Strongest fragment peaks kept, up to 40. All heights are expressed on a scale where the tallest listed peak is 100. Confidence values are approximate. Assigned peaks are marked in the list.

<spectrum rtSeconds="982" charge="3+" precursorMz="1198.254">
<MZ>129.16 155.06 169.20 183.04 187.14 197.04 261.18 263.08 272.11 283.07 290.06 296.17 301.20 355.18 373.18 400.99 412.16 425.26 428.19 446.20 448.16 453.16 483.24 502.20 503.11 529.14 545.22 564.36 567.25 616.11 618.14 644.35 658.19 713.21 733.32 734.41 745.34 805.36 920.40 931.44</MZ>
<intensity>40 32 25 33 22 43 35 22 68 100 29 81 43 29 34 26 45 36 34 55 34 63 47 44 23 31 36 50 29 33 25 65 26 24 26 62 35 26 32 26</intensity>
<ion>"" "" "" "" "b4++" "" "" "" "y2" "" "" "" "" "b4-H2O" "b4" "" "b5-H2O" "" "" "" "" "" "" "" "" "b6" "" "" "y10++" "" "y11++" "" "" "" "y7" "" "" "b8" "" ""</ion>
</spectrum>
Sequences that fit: {"EAGDGVFEC[+57.0215]EYYPVVPGKYVVTITWGGYAIPR": 0.60}
Neutral mass: 3591.740 Da

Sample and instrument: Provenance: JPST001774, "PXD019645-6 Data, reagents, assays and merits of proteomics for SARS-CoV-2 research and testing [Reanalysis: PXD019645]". Proteolytic enzyme: trypsin. MS instrument: Orbitrap Fusion Lumos. Fragments were measured at unit resolution, so match them within 0.5 m/z.